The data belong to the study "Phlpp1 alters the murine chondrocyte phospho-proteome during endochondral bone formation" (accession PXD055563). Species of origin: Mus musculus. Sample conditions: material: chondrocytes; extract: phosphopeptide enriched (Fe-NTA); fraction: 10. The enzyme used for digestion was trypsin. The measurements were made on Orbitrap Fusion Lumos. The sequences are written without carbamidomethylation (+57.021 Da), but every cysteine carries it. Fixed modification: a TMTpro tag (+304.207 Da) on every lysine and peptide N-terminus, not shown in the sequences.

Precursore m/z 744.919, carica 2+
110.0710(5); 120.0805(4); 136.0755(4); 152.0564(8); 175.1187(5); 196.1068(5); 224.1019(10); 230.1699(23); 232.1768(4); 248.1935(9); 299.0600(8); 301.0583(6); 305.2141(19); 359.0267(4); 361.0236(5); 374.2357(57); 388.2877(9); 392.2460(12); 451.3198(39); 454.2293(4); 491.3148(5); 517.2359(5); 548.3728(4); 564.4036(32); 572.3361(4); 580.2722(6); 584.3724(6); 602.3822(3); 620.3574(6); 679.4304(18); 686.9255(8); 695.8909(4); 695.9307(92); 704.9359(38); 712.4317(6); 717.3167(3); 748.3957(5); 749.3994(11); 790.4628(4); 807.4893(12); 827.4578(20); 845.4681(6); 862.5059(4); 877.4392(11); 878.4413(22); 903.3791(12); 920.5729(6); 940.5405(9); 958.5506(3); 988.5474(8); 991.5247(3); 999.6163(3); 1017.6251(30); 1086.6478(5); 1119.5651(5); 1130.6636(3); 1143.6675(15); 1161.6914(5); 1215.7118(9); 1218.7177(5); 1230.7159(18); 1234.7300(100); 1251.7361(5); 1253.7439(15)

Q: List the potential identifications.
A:
#1 S(+79.97)PLQDLK (0.99)

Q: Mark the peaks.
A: tag ion 305.2141 | y1 451.3198 | PLQD internal 454.2293 | y2 564.4036 | b3-H3PO4 584.3724 | y3 679.4304 | prec-H3PO4²⁺ 695.9307 | b4-H3PO4 712.4317 | y4-NH3 790.4628 | y4 807.4893 | b5-H3PO4 827.4578 | y5 920.5729 | b6-H3PO4 940.5405 | y6-H2O 999.6163 | y6 1017.6251

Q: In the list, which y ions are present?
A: y1, y2, y3, y4, y5 and y6.

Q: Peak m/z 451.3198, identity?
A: The identity of the m/z 451.3198 peak is y1: the last residue (K), charge 1+.

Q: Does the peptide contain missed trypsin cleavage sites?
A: It has none.

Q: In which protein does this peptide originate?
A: Outer kinetochore KNL1 complex subunit KNL1 (Knl1, Q66JQ7), residues 32 to 38.